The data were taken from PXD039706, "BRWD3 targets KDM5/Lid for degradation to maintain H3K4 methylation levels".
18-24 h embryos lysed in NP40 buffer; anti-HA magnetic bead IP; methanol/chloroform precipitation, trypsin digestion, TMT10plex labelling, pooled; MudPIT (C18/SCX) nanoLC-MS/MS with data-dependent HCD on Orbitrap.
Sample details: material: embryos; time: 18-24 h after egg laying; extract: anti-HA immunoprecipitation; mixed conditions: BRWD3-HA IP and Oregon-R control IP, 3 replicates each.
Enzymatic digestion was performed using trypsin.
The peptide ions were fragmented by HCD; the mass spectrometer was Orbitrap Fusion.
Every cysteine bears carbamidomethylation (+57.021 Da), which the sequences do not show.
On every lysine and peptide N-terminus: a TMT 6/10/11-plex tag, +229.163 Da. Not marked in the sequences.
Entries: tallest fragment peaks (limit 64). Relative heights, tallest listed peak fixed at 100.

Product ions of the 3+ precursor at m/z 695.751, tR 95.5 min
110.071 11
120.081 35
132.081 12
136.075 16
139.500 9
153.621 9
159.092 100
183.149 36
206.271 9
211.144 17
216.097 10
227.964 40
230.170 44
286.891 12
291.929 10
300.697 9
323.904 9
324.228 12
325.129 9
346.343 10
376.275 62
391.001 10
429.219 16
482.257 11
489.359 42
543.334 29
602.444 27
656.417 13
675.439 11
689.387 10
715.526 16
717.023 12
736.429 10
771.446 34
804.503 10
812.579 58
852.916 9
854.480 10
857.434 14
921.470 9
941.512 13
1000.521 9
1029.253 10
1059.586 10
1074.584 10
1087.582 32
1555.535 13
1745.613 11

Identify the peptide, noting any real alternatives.
1. IAELDTSQWPLLLK 0.99

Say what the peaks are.
immonium W = 159.09; int(PL-CO) = 183.15; int(PL) = 211.14; int(SQ) = 216.10; intact tag = 230.17; int(PLL) = 324.23; y1 = 376.28; y2 = 489.36; b3 = 543.33; y3 = 602.44; b4 = 656.42; y4 = 715.53; b5 = 771.45; y5 = 812.58; b6-H2O = 854.48; b7-H2O = 941.51; a8 = 1059.59; b8 = 1087.58

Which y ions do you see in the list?
y1, y2, y3, y4 and y5.